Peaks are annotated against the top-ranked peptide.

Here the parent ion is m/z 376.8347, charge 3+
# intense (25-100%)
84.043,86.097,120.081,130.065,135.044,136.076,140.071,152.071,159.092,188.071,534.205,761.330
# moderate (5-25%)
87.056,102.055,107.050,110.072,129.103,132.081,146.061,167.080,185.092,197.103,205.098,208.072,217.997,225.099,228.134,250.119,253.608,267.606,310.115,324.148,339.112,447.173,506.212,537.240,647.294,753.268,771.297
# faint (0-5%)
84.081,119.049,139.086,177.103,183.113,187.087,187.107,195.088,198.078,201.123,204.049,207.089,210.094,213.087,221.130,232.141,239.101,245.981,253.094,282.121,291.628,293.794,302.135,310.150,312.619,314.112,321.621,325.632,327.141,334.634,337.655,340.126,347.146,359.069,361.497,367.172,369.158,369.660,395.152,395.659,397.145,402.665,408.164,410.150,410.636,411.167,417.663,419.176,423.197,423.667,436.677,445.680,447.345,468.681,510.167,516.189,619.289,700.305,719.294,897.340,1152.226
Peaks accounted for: {"y1": 205.10, "y7³⁺": 302.14, "b2": 225.10, "b3": 340.13, "b4": 397.15, "b5": 534.21, "b5²⁺": 267.61, "b6": 647.29, "b6²⁺": 324.15, "b7": 761.33, "y1-H2O": 187.09, "b2-H2O": 207.09, "b5-H2O": 516.19, "a2": 197.10, "a5": 506.21, "HDG internal": 310.12, "DGHI internal": 423.20, "HDGH internal": 447.17, "imm(L/I)": 86.10, "imm(N)": 87.06, "imm(H)": 110.07, "imm(Y)": 136.08, "imm(W)": 159.09}
Hits: {"SHDGHINYW": "99%"}
Mods: none; Chemical formula: C51H65N15O15; Explained intensity: 37%; Bond coverage: 7 of 8; Source protein: WD repeat-containing protein 1 (WDR1, O75083); Observed mass: 1127.482 Da; Residues the ladder does not order: S1-H2

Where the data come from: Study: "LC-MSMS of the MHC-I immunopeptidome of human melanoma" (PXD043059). Sample organism: Homo sapiens. Sample conditions: extract: MHC class I immunoprecipitated peptides. No protease digestion was performed before the peptides were measured. Spectrometer: orbitrap.